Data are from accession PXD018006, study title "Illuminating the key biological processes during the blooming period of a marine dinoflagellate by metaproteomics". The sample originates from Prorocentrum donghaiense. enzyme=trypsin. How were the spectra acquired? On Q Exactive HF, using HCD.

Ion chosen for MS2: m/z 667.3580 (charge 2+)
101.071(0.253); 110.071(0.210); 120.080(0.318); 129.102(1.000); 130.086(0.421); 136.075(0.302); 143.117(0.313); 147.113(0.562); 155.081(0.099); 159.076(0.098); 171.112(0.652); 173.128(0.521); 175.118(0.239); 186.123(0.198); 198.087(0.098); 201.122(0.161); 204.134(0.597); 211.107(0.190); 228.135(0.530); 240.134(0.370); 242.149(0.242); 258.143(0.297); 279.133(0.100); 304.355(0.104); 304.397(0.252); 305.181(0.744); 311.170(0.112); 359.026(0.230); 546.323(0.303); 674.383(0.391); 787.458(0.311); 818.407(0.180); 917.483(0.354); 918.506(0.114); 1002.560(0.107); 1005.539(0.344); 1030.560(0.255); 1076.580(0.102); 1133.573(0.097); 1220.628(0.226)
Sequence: IGSASMLQLQSAK
Chance of being right: 0.99
Other candidates: none found
PTMs: none; Calculated mass: 1332.7071 Da; Share of listed intensity explained: 56%; Backbone bonds with an ion: 9 of 12; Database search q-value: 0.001; Source protein: Uncharacterized protein (PCOR1329_LOCUS34591, A0ABN9T1S1); Position in protein: 150-162; Neutral mass: 1332.701 Da; Stretches of unproven order: M6-L7, L9-Q10, S11-A12
Labelled peaks: imm(Q) 101.071 | y1-18 129.102 | y1-17 130.086 | a2 143.117 | y1 147.113 | internal-SA 159.076 | b2 171.112 | y2-17 201.122 | b3-18 240.134 | internal-LQ 242.149 | b3 258.143 | y3 305.181 | b4-18 311.170 | y5 546.323 | y6 674.383 | y8 918.506 | y9 1005.539 | y10 1076.580 | y12 1220.628